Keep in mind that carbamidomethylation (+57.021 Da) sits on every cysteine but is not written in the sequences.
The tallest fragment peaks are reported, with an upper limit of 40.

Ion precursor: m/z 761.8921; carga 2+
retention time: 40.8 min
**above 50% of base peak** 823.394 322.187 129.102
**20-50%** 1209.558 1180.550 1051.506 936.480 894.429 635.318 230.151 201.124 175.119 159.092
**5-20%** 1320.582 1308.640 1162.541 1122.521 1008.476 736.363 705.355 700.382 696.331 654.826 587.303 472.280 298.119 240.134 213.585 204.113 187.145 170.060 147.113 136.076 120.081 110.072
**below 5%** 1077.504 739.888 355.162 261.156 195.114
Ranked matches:
- ITKEDISTPTDFR | high
Monoisotopic mass: 1521.7675 Da
Intensity explained: 57%
Measured neutral mass: 1521.770 Da
Residues whose order the peaks leave open: P9-D11
Peak annotations: 175.12 y1, 322.19 y2, 635.32 y5, 736.36 y6, 823.39 y7, 936.48 y8, 1051.51 y9, 1180.55 y10, 1308.64 y11, 654.83 y11 2+, 705.36 y12 2+, 472.28 b4, 587.30 b5, 700.38 b6, 1162.54 y10-H2O, 187.15 a2, 201.12 int IS, 230.15 int TK, 120.08 imm(F)
Probable second peptide in the scan: WQSNNPTGFRTES [z=2] - 696.33 y6, 894.43 y8, 1008.48 y9, 1122.52 y10, 1209.56 y11

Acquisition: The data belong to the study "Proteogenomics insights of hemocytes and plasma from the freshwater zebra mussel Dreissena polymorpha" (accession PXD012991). Derived from Dreissena polymorpha. Protein digestion was performed with trypsin. Acquisition instrument: Q Exactive.